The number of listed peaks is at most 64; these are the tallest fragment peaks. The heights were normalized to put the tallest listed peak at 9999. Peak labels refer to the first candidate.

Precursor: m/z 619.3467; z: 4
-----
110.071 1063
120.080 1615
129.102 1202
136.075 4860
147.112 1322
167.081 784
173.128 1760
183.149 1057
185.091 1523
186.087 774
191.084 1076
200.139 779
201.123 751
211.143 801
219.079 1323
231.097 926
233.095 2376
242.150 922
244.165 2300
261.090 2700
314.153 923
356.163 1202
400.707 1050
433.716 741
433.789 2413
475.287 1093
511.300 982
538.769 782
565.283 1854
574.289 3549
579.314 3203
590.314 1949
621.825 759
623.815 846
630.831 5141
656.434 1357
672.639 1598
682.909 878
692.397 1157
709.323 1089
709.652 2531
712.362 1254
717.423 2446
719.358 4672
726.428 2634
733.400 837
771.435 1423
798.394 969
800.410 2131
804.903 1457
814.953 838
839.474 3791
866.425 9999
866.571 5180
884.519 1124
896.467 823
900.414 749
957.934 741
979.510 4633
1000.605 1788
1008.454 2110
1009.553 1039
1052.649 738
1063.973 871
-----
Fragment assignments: 147.112: y(1) +K, 244.165: y(2) +P, 656.434: y(6), 866.571: y(8) +PL, 433.789: y(8)(2+), 538.769: b(11)(2+), 574.289: b(12)(2+) +A, 630.831: b(13)(2+) +L, 712.362: b(14)(2+) +Y, 804.903: b(16)(2+) +GQ, 129.102: y(1)-H2O, 565.283: b(12)-H2O(2+), 621.825: b(13)-H2O(2+), 136.075: immonium Y
Suggested sequence: KSRPSSTSSASALYGQPLLLSVPK
Match confidence: probable, 90%
Modifications: none
Calculated monoisotopic mass: 2473.3540 Da
Precursor mass error: +1.5 ppm
Backbone bonds with an ion: 8 of 23
From protein: Ubiquitin carboxyl-terminal hydrolase 4 (USP4, Q13107)
Protein positions: 588-611
Organism: Homo sapiens
Stretches of unproven order: K1-S11, G15-Q16, P17-L18, L19-V22

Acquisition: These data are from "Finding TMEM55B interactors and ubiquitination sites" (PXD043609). The biological material was derived from Homo sapiens. Conditions of this sample: strain: U2OS; material: cells; genotype: overexpression of TMEM55B-GFP; extract: GFP immunoprecipitation, gel bands. Digest: trypsin. Precursors were fragmented using HCD; instrument: Orbitrap Fusion Lumos.